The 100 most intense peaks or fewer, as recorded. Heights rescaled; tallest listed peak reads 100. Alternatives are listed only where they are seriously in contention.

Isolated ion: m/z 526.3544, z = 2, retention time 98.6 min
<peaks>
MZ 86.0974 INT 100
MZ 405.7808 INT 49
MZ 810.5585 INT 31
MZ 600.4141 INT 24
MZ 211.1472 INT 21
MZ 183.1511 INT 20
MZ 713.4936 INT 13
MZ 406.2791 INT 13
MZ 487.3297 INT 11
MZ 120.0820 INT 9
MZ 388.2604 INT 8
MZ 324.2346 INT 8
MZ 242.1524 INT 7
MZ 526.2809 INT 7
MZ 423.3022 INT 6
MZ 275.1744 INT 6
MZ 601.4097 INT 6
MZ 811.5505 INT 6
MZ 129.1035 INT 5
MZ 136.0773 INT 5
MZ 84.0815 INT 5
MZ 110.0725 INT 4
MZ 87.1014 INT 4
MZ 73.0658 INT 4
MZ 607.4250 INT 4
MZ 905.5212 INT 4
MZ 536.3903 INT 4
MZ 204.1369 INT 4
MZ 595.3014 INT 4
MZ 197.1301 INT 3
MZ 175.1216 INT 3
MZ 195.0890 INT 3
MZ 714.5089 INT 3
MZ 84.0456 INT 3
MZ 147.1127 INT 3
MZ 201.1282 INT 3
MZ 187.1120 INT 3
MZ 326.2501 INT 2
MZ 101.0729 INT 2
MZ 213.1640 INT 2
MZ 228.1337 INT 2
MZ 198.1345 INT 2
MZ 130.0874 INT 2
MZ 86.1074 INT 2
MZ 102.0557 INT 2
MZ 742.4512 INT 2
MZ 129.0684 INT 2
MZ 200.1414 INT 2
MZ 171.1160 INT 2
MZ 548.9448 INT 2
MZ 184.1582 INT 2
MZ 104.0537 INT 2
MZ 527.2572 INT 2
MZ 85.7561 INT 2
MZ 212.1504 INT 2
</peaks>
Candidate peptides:
1) AGLPLIVLAGK (prob. 0.99)
PTMs: none
Calculated monoisotopic mass: 1050.6801 Da
Error: +13.4 ppm
Bonds covered: 9 of 10
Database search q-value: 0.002
Protein match: Cytoplasmic aconitate hydratase (ACO1, P21399)
Location: 762-772
Measured neutral mass: 1050.694 Da
Annotation:
84.0815: immonium K-17
86.0974: immonium L/I
87.1014: immonium L/I 13C
101.0729: a2
129.0684: b2
129.1035: y1-18
130.0874: y1-17
147.1127: y1
171.1160: internal GL
183.1511: internal LP-28
187.1120: y2-17
204.1369: y2
211.1472: internal LP
212.1504: internal LP 13C
213.1640: internal IV
242.1524: b3
275.1744: y3
324.2346: internal LPL
326.2501: internal LIV
388.2604: y4
405.7808: y8^2
406.2791: y8^2 13C
423.3022: internal PLIV
487.3297: y5
536.3903: internal PLIVL
600.4141: y6
607.4250: internal PLIVLA
713.4936: y7
810.5585: y8

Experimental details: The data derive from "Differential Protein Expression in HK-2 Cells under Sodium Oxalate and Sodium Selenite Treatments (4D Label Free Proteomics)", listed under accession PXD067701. Sample from Homo sapiens. Recorded for this sample: strain: HK-2; material: cells. Enzymatic digestion was performed using trypsin. Fragment spectra were generated by HCD and measured on Q Exactive.